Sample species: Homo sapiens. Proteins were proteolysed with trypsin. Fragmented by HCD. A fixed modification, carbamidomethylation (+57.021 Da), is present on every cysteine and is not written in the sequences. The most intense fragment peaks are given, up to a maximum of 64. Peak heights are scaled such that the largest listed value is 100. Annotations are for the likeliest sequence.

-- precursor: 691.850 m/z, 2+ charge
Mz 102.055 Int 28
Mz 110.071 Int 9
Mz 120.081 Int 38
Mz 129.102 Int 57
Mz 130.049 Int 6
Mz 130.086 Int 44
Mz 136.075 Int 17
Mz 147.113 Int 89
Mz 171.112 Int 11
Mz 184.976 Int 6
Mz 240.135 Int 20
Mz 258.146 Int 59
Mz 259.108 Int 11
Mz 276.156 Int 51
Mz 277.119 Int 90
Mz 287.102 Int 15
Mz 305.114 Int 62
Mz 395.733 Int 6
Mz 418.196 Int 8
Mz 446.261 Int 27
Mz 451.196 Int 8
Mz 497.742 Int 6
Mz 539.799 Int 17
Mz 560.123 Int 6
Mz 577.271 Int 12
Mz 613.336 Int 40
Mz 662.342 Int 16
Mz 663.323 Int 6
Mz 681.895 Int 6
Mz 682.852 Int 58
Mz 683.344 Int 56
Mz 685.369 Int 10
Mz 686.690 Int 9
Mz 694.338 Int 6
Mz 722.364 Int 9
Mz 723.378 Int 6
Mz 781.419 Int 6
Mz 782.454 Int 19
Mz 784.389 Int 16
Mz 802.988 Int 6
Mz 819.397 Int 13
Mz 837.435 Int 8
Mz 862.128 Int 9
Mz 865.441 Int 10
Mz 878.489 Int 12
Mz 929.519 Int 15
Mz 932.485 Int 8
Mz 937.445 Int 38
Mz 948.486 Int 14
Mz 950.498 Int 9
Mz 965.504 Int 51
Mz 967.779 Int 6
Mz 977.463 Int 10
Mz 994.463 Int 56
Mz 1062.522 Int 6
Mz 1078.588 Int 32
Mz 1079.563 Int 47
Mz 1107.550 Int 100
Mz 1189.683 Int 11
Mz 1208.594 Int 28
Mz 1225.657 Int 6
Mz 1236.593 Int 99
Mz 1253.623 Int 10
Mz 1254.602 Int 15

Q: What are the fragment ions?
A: 102.055 imm E | 120.081 imm F | 129.102 y1-H2O | 130.049 a1 | 130.086 y1-NH3 | 147.113 y1 | 171.112 internal-GL | 258.146 y2-H2O | 276.156 y2 | 277.119 a2 | 287.102 b2-H2O | 305.114 b2 | 418.196 b3 | 446.261 y4 | 497.742 b8²⁺ | 539.799 y9²⁺ | 613.336 y10²⁺ | 682.852 p-H2O²⁺ | 683.344 p-NH3²⁺ | 722.364 y6 | 937.445 b7 | 948.486 y8-NH3 | 965.504 y8 | 994.463 b8 | 1078.588 y9 | 1107.550 b9 | 1208.594 a10 | 1225.657 y10 | 1236.593 b10

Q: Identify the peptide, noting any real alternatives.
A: [Acetyl]-DFISRFEGLEK
Assignment confidence: firm

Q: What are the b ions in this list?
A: b2, b3, b7, b8, b9 and b10.